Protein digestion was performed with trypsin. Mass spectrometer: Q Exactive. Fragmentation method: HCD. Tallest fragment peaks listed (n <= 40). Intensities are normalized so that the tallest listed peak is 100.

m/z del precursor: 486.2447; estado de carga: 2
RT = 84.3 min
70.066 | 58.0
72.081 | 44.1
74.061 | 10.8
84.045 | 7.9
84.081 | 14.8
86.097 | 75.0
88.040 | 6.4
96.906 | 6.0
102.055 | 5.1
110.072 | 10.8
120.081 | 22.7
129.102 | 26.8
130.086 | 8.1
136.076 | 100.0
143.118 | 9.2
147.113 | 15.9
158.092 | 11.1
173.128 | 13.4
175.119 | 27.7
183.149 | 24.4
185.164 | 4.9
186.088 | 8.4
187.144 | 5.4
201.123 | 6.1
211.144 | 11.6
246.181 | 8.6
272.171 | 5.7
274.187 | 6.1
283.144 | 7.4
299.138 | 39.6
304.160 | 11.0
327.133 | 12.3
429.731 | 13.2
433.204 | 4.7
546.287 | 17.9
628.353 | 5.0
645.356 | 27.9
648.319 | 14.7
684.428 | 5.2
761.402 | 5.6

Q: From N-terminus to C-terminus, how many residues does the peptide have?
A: Its length is 7 residues.

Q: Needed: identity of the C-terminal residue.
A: Arginine (R)

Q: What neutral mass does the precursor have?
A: From (m/z − 1.00728) × 2 we get 970.475 Da.

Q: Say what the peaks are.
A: y1 +R = 175.119; y2 +E = 304.160; y3 +E = 433.204; y4 +L = 546.287; y5 +V = 645.356; b2 +YY = 327.133; y1-NH3 = 158.092; a2 = 299.138; immonium V = 72.081; immonium E-H2O = 84.045; immonium L/I = 86.097; immonium E = 102.055; immonium Y = 136.076

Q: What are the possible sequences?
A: YYVLEER - 99%

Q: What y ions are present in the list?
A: y1, y2, y3, y4 and y5.